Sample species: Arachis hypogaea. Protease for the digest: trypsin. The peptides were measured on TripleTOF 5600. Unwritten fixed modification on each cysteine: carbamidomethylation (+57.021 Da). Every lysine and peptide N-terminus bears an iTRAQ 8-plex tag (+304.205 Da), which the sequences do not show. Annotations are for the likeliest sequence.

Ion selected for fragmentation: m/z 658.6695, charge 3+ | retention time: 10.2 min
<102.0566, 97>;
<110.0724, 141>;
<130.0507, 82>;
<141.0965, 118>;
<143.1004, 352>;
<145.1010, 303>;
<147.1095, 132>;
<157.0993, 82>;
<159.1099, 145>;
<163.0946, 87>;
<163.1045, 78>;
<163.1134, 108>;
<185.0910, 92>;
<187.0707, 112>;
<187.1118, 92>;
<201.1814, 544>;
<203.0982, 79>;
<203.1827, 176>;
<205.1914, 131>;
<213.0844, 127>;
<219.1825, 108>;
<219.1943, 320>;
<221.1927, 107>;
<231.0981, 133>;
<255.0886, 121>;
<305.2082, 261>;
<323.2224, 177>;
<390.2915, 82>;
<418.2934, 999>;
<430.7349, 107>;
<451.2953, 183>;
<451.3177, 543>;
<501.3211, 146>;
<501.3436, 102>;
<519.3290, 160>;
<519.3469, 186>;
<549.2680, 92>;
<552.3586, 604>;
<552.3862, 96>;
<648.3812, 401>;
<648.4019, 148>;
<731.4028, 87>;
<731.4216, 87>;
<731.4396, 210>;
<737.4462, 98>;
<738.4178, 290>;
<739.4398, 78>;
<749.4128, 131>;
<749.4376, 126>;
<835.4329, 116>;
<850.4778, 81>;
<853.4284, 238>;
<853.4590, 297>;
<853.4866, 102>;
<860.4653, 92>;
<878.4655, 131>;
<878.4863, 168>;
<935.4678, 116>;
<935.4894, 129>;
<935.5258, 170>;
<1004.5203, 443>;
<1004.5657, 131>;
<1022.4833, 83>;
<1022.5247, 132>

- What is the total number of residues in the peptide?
  A total of 13 residues.

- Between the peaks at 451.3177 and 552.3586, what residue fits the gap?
  The peaks are 101.0409 apart, matching threonine (T) with residue mass 101.0477.

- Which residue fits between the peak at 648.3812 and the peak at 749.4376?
  Gap: 101.0564 | Match: threonine (T) | Residue mass: 101.0477

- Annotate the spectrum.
  imm(E) (102.06), int. EG (187.07), int. TE-CO (203.10), int. TE-H2O (213.08), int. TE (231.10), tag ion (305.21), a1 (390.29), b1 (418.29), y1 (451.32), b2-H2O (501.34), b2 (519.35), y2 (552.36), b3 (648.38), b4-H2O (731.42), y4 (738.42), b4 (749.44), y5-H2O (835.43), a5 (850.48), y5 (853.46), b5-H2O (860.47), b5 (878.49), b6 (935.49), b7-H2O (1004.52), b7 (1022.52)

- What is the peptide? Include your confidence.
  ITETEGSVDGETK (firm)

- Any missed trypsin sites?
  Zero missed sites.

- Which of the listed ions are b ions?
  b1, b2, b3, b4, b5, b6 and b7.